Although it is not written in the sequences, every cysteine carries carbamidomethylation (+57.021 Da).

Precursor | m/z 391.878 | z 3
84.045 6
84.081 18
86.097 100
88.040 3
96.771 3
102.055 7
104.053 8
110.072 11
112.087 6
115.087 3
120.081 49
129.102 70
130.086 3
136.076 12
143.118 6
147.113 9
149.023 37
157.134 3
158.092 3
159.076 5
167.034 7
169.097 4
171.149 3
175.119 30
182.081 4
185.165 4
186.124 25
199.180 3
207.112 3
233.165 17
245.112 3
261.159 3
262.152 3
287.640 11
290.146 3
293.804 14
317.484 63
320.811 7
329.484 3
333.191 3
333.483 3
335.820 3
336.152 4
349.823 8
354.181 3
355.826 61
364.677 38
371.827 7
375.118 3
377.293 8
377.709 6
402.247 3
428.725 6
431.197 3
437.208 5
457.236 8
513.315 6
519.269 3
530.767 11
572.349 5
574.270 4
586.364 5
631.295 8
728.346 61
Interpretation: LFGKPGHFDR
Posterior probability: 0.99
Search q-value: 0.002 | Neutral mass: 1172.612 Da | Residues the ladder does not order: none
Fragment matches: 86.097 [immonium L/I], 728.346 [y6+], 120.081 [immonium F], 364.677 [y6++], 175.119 [y1+], 186.124 [internal-GK], 84.081 [immonium K-NH3], 233.165 [a2+], 110.072 [immonium H], 530.767 [y9++], 287.640 [y4++], 631.295 [y5+], 457.236 [y8++], 428.725 [y7++], 112.087 [immonium R-NH3], 437.208 [y3+], 574.270 [y4+], 88.040 [immonium D], 333.191 [internal-FGK], 261.159 [b2+], 290.146 [y2+], 158.092 [y1-NH3+], 354.181 [y9+++]

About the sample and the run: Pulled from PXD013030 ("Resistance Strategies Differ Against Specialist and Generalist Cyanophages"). Sample conditions: organism: Synechococcus; treatment: cyanophage infection. Proteolysis was carried out with trypsin. Mass spectrometer Q Exactive, fragmentation HCD.